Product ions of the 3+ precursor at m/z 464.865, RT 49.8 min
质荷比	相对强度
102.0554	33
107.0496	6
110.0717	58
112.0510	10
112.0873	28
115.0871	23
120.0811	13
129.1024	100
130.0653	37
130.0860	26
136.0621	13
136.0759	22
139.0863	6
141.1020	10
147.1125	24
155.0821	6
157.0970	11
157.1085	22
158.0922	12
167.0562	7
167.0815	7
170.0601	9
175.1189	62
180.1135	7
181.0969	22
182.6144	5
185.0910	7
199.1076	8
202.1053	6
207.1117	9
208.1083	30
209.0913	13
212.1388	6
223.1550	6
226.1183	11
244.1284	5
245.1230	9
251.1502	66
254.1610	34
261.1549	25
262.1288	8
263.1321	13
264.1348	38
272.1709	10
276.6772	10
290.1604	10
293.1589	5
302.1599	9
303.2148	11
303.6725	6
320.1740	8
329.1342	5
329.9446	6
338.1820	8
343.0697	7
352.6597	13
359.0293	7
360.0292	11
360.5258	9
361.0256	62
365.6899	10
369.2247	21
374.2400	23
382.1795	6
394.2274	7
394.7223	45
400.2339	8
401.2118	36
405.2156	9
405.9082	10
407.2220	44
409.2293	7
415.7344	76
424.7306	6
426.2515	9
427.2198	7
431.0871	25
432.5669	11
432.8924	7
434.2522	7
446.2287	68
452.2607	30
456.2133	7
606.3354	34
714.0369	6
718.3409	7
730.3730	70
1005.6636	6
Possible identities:
- HLS(+79.97)QEDNDLNK, probability 99%
Modifications: phosphorylation on S3
Monoisotopic mass: 1391.5718 Da
Matched intensity: 24%
Bonds covered: 6 of 10
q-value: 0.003
Source protein: Coiled-coil domain-containing protein 82 (CCDC82, Q8N4S0)
Marked peaks:
129.1024 → y1-H2O
251.1502 → b2
110.0717 → immonium H
102.0554 → immonium E
130.0860 → y1-NH3
261.1549 → y2
147.1125 → y1
374.2400 → y3
302.1599 → y5^2+
320.1740 → b3-H3PO4
718.3409 → y6
223.1550 → a2
244.1284 → y2-NH3
293.1589 → y5-H2O^2+

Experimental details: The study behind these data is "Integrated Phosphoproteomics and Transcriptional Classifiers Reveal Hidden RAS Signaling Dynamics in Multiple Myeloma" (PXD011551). Sample species: Homo sapiens. Recorded for this sample: health: multiple myeloma; strain: AMO-1; extract: phosphopeptide enrichment (Fe3+-IMAC). The protein sample was treated with trypsin for digestion. MS2 spectra: HCD, acquired on Q Exactive Plus.